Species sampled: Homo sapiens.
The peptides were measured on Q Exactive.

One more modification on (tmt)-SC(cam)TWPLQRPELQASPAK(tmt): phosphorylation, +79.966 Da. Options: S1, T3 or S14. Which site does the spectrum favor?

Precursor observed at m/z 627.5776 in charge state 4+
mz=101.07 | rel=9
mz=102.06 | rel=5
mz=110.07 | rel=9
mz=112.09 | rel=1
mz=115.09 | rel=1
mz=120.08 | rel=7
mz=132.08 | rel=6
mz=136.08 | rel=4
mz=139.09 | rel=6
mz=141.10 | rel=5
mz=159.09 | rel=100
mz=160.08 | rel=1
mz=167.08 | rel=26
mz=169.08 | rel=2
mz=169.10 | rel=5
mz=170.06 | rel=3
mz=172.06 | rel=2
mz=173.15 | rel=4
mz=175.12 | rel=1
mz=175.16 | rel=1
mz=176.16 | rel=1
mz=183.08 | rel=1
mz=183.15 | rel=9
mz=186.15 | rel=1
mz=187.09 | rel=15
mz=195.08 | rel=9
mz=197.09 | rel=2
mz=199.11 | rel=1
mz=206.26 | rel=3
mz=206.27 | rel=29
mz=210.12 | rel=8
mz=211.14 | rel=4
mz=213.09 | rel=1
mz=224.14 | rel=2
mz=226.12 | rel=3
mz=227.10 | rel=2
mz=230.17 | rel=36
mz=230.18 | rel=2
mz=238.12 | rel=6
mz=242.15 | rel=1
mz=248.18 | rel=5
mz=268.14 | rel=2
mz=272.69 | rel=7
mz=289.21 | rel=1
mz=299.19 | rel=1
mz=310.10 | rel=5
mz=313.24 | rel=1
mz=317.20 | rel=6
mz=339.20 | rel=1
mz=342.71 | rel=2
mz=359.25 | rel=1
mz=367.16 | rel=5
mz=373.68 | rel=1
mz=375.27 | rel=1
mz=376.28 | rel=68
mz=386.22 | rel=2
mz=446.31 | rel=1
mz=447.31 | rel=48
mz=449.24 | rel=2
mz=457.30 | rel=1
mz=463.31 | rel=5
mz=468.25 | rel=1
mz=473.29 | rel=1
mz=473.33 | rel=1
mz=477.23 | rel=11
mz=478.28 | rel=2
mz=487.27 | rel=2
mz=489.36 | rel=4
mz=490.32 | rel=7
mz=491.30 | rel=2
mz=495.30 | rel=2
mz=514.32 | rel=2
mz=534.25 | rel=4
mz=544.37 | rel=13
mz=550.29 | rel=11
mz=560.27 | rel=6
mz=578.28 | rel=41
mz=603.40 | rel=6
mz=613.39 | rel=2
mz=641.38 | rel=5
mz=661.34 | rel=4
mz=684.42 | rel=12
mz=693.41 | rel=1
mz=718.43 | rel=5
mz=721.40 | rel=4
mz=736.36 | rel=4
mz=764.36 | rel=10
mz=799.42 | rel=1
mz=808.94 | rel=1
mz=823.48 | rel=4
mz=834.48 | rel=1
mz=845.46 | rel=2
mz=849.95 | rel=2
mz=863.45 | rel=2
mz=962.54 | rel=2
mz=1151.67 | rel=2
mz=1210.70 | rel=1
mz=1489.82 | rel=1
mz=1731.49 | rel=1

Site assignment: S14 ((tmt)-SC(cam)TWPLQRPELQAS(ph)PAK(tmt)). Fits S14, not T3: b3 at 578.28, b4 at 764.36 and b12^2+ at 863.45. b2 at 477.23, b3 at 578.28 and b4 at 764.36 will fit S14 but will not fit S1.

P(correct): 0.99
Matched peaks: {"imm W": 159.09, "y1": 376.28, "y2": 447.31, "b3": 578.28, "whole tag": 230.17, "y3": 544.37, "y5-H3PO4": 684.42, "a3": 550.29, "b2": 477.23, "b4": 764.36, "imm Q": 101.07, "PL-CO internal": 183.15, "y3^2+": 272.69, "b3-H2O": 560.27, "b1": 317.20, "imm E": 102.06, "PA internal": 169.10, "PA-CO internal": 141.10, "a4": 736.36, "PLQRPE internal": 721.40, "y13-H3PO4^2+": 823.48, "PL internal": 211.14, "PE internal": 227.10, "y4-H3PO4": 613.39, "b12^2+": 863.45, "y9-H3PO4": 1151.67, "y5-H3PO4^2+": 342.71, "a2": 449.24, "PLQR internal": 495.30, "imm R-NH3": 112.09, "PE-CO internal": 199.11, "PELQ internal": 468.25, "b11^2+": 799.42, "a1": 289.21, "PLQ internal": 339.20, "y1-NH3": 359.25, "LQ internal": 242.15}